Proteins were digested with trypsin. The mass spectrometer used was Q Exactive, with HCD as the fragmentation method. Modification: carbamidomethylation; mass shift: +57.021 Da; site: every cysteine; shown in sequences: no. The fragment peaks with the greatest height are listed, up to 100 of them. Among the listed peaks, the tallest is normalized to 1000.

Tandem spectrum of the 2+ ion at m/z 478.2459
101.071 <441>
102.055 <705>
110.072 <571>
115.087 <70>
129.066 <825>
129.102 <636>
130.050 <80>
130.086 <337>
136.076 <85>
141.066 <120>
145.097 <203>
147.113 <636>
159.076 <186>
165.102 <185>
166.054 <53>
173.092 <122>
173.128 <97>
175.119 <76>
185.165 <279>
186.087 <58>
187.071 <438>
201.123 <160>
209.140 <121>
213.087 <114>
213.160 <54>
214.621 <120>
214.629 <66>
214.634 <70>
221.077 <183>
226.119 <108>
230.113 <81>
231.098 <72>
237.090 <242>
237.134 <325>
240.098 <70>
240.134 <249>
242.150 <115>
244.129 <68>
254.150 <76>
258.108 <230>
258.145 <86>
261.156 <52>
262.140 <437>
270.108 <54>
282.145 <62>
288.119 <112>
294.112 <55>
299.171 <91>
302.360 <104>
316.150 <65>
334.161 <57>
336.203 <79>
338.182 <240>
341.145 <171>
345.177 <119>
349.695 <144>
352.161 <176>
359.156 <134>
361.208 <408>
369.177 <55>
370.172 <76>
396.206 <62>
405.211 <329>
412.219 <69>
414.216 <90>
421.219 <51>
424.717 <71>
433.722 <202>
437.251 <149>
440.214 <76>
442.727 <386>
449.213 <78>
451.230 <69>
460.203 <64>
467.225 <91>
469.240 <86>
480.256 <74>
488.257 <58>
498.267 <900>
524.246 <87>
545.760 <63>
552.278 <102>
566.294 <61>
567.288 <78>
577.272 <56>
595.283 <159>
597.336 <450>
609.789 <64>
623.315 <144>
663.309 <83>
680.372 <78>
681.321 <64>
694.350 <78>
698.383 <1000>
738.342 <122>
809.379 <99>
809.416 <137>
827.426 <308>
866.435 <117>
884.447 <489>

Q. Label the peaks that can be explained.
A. {"147.11": "y1", "262.14": "y2", "361.21": "y3", "498.27": "y4", "597.34": "y5", "299.17": "y5++", "698.38": "y6", "349.70": "y6++", "827.43": "y7", "414.22": "y7++", "884.45": "y8", "442.73": "y8++", "129.07": "b2", "258.11": "b3", "359.16": "b4", "595.28": "b6", "694.35": "b7", "809.38": "b8", "129.10": "y1-H2O", "130.09": "y1-NH3", "244.13": "y2-H2O", "480.26": "y4-H2O", "680.37": "y6-H2O", "809.42": "y7-H2O", "405.21": "y7-H2O++", "866.44": "y8-H2O", "433.72": "y8-H2O++", "240.10": "b3-H2O", "341.15": "b4-H2O", "440.21": "b5-H2O", "577.27": "b6-H2O", "101.07": "a2", "230.11": "a3", "567.29": "a6", "469.24": "precursor-H2O++", "159.08": "internal GE-CO", "173.13": "internal TV-CO", "187.07": "internal GE", "201.12": "internal TV", "209.14": "internal VH-CO", "213.09": "internal ET-H2O", "231.10": "internal ET", "237.13": "internal VH", "270.11": "internal GET-H2O", "288.12": "internal GET", "336.20": "internal VHV", "338.18": "internal TVH", "352.16": "internal HVD", "437.25": "internal TVHV", "451.23": "internal VHVD", "467.23": "internal ETVH", "102.06": "imm. E", "110.07": "imm. H"}

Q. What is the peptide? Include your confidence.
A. AGETVHVDK, probability 99%